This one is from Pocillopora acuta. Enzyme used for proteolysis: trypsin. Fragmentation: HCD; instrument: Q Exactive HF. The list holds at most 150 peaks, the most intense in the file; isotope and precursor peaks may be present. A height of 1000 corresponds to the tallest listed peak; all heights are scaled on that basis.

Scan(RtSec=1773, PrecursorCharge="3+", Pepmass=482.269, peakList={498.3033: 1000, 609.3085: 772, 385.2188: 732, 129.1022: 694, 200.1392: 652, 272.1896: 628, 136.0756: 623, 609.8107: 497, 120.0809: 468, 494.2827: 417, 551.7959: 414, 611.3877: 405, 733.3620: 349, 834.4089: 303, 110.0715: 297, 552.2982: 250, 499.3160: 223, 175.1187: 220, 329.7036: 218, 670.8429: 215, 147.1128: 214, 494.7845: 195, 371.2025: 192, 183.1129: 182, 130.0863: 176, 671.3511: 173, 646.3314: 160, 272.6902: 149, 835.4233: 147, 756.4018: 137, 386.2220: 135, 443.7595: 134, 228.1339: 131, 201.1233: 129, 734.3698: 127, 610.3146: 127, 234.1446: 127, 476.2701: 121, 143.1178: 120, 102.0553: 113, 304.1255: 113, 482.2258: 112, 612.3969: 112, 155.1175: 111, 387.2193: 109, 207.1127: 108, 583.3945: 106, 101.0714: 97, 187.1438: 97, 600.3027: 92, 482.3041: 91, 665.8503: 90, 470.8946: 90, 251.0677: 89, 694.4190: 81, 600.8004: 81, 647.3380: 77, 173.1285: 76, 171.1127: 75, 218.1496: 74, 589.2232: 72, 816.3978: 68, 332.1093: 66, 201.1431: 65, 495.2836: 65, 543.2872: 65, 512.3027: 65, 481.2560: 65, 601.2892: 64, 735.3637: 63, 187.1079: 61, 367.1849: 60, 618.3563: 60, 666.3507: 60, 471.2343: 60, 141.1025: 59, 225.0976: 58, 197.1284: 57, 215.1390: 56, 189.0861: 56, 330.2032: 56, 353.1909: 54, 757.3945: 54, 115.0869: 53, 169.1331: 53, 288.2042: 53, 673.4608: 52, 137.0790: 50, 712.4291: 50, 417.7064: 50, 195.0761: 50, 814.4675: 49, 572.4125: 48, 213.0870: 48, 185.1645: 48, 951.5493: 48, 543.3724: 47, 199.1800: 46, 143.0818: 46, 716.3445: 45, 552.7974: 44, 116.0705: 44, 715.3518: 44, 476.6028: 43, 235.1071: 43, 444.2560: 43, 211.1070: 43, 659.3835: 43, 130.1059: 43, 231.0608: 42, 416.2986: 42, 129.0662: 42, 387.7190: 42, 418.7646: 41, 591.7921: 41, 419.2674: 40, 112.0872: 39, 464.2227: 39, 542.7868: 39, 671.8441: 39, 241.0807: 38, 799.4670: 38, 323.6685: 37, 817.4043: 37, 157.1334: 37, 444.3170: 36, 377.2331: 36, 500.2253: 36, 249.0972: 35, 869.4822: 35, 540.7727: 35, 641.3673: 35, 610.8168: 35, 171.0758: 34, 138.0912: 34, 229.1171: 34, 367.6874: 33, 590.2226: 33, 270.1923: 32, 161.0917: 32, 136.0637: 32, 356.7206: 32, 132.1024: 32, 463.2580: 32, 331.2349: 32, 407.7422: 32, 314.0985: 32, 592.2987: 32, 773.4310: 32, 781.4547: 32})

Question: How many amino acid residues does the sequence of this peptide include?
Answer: Peptide length = 12 residues.

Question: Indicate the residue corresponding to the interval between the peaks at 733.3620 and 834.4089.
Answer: The match is threonine (T): gap 101.0469, residue mass 101.0477.

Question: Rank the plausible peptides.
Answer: RLDILTSFQHSK, 0.99

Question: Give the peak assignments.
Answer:
- 101.0714: Imm-Q
- 110.0715: Imm-H
- 112.0872: Imm-R-NH3
- 120.0809: Imm-F
- 129.1022: y1-H2O
- 130.0863: y1-NH3
- 130.1059: y1-H2O+i
- 147.1128: y1
- 234.1446: y2
- 270.1923: b2
- 323.6685: y5^2
- 353.1909: y3-H2O
- 356.7206: b6^2
- 367.1849: y6^2
- 367.6874: y6^2+i
- 371.2025: y3
- 385.2188: b3
- 386.2220: b3+i
- 417.7064: y7^2
- 498.3033: b4
- 500.2253: internal SFQH
- 583.3945: a5
- 611.3877: b5
- 612.3969: b5+i
- 646.3314: y5
- 647.3380: y5+i
- 694.4190: b6-H2O
- 712.4291: b6
- 715.3518: y6-H2O
- 733.3620: y6
- 734.3698: y6+i
- 781.4547: b7-H2O
- 799.4670: b7
- 816.3978: y7-H2O
- 817.4043: y7-H2O+i
- 834.4089: y7